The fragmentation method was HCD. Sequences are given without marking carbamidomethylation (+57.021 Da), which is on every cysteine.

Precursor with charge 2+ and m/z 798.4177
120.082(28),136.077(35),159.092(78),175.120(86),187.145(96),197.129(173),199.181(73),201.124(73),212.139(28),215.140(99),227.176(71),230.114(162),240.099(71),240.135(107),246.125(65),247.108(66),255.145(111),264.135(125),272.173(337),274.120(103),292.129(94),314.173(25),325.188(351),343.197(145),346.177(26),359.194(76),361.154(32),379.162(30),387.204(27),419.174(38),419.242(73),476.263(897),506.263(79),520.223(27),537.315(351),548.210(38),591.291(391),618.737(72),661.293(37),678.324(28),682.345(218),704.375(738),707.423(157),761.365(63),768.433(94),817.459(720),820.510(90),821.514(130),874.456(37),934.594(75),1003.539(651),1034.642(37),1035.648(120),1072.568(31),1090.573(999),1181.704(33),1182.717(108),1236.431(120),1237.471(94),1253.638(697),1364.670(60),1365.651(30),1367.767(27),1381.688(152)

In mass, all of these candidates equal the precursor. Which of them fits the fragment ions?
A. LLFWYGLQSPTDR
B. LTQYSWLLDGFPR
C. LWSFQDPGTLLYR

Best fit: B
Match counts for b and y ions: 2 for A, 14 for B and 2 for C.

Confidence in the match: 0.99
Ions assigned:
1090.573 y9
476.263 y4
704.375 y6
817.459 y7
1253.638 y10
1003.539 y8
591.291 y5
325.188 b3-H2O
272.173 y2
682.345 y11-H2O++
197.129 b2-H2O
230.114 internal TQ
1381.688 y11
343.197 b3
264.135 internal QY-CO
255.145 y2-NH3
274.120 internal SW
215.140 b2
187.145 a2
292.129 internal QY
175.120 y1
506.263 b4
159.092 immonium W
419.242 y3
199.181 internal LL-CO
227.176 internal LL
246.125 internal SW-CO
761.365 b6-H2O
1364.670 y11-NH3
874.456 b7-H2O
136.077 immonium Y
361.154 internal QYS-H2O
1072.568 y9-H2O
379.162 internal QYS
120.082 immonium F
387.204 internal SWL